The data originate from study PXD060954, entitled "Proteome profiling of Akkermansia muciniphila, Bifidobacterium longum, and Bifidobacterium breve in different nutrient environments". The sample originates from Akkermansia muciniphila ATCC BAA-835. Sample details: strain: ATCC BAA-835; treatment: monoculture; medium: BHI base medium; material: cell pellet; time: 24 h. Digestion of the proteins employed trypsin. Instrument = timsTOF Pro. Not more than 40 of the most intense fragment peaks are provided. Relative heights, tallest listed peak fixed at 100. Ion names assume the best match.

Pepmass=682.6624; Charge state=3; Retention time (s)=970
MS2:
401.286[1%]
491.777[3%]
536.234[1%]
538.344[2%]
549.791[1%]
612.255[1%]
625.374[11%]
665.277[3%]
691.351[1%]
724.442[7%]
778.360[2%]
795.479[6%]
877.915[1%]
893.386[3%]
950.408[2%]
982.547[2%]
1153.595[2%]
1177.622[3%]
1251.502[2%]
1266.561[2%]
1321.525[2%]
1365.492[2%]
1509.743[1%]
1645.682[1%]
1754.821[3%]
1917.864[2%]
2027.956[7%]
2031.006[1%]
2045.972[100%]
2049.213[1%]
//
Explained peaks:
401.286  y3 +LLR
538.344  y4 +H
625.374  y5 +S
724.442  y6 +V
795.479  y7 +A
1153.595  y11
691.351  y13++ +LD
1754.821  y16 +DEE
877.915  y16++
1917.864  y17 +Y
536.234  b4
665.277  b5 +E
778.360  b6 +L
893.386  b7 +D
950.408  b8 +G
1251.502  b11 +N(+0.98)GE
1645.682  b15
2045.972  precursor
What it could be:
#1 KYDEELDGN(+0.98)GEAVSHLLR: fairly confident, 85%
#2 something unlisted: doubtful, 15%
Chemical formula: C87H136N24O33; Theoretical neutral mass: 2044.9702 Da; Precursor mass error: -2.3 ppm; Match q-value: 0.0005; Protein match: DUF488 domain-containing protein (Amuc_0089, B2ULP0); Position in protein: 67-84; Species: Akkermansia muciniphila; Measured neutral mass: 2044.965 Da